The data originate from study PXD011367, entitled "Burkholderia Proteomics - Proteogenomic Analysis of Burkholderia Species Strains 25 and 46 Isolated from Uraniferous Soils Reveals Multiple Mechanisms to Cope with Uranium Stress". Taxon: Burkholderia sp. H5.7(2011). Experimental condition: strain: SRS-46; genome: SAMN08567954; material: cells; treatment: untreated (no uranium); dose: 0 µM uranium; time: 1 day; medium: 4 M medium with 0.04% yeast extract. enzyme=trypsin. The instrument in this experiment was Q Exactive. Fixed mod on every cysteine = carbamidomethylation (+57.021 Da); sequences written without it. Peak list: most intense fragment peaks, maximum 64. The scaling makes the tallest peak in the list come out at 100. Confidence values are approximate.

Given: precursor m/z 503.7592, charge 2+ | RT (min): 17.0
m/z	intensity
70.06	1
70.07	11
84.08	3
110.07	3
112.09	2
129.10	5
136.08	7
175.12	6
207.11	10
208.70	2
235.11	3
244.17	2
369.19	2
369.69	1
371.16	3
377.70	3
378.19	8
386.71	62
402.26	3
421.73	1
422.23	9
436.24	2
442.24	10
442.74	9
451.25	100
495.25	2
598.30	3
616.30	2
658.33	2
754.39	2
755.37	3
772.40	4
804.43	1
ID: YAPGTDARR
Certainty: very strong, 98%
Also possible: none found
Modifications: none
Calculated mass: 1005.4992 Da
Error: +4.6 ppm
Bonds covered: 4 of 8
Protein match: phospholipase C (WI38_32215, A0A102JVJ1)
Neutral mass: 1005.504 Da
Residues the ladder does not order: P3-D6, A7-R8
Explained peaks: 70.07 (imm(P)) | 136.08 (imm(Y)) | 175.12 (y1) | 207.11 (a2) | 235.11 (b2) | 371.16 (int. PGTD) | 377.70 (y7-H2O^2) | 378.19 (y7-NH3^2) | 386.71 (y7^2) | 402.26 (y3) | 422.23 (y8^2) | 495.25 (prec-NH3^2) | 598.30 (int. PGTDAR) | 658.33 (y6-NH3) | 754.39 (y7-H2O) | 755.37 (y7-NH3) | 772.40 (y7)